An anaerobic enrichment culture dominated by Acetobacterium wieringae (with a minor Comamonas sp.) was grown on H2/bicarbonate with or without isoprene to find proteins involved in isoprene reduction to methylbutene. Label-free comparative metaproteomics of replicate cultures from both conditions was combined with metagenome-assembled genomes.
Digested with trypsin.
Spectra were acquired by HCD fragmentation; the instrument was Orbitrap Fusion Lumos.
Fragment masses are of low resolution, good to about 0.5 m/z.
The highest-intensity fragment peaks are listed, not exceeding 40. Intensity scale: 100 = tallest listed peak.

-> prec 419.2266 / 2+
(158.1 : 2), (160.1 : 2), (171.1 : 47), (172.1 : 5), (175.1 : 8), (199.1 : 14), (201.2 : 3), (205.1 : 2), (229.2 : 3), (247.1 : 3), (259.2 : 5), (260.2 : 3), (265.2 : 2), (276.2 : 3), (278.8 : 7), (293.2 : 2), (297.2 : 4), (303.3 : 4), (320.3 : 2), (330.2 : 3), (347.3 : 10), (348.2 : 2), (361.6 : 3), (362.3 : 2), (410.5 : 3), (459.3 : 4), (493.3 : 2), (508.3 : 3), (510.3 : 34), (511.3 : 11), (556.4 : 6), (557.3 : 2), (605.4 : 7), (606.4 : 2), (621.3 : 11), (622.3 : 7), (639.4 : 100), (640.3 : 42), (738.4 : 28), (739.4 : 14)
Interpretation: VVEYATR (confident, 99%)
PTMs: none
Elemental formula: C37H60N10O12
Precursor mass error: -0.7 ppm
Matched intensity: 81%
Backbone bonds with an ion: 6 of 6
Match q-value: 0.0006
Interpreted peaks: 171.1 [a_2], 175.1 [y_1], 199.1 [b_2], 259.2 [y_2-17], 276.2 [y_2], 320.3 [y_5^2], 330.2 [y_3-17], 347.3 [y_3], 410.5 [precursor-18^2], 493.3 [y_4-17], 510.3 [y_4], 511.3 [y_4+i], 621.3 [y_5-18], 639.4 [y_5], 640.3 [y_5+i], 738.4 [y_6], 739.4 [y_6+i]